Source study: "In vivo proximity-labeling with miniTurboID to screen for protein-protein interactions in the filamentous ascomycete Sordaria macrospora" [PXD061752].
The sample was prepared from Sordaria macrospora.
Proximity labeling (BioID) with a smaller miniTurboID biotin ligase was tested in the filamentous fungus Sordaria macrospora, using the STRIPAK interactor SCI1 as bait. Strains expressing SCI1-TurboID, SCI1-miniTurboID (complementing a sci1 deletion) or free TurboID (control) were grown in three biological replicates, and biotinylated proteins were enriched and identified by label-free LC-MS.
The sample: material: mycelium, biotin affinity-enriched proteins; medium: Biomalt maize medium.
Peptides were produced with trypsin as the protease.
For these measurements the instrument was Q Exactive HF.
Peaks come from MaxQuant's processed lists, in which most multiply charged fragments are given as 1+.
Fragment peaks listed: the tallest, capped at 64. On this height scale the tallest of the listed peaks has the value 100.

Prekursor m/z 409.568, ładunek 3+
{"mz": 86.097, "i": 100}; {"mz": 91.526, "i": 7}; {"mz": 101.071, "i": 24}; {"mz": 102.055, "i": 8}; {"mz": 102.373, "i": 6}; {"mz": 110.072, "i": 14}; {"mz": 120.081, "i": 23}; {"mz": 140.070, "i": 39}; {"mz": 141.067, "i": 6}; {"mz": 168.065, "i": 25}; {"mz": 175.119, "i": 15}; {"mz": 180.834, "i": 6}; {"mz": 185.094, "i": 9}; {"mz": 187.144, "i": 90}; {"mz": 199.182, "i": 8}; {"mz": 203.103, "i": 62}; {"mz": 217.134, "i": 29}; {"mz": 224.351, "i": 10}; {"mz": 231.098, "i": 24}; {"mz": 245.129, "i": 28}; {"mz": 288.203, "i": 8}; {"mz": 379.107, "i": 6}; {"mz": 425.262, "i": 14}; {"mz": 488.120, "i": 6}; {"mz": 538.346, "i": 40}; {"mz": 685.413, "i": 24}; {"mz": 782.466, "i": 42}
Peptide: TETIPFLHLR (99%)
Monoisotopic mass: 1225.6819 Da | Bond coverage: 7 of 9 | From protein: Fatty acid synthase subunit alpha (SMACR_00841, A0A8S8ZM27) | Position in protein: 160-169 | Taxon: Sordaria macrospora | Order not fixed by the main ion series: T1-E2, T3-I4
Ion assignments: 86.097 -> imm. L/I | 102.055 -> imm. E | 110.072 -> imm. H | 120.081 -> imm. F | 175.119 -> y(1) | 203.103 -> a(2) | 217.134 -> internal PF-CO | 231.098 -> b(2) | 245.129 -> internal PF | 288.203 -> y(2) | 425.262 -> y(3) | 538.346 -> y(4) | 685.413 -> y(5) | 782.466 -> y(6)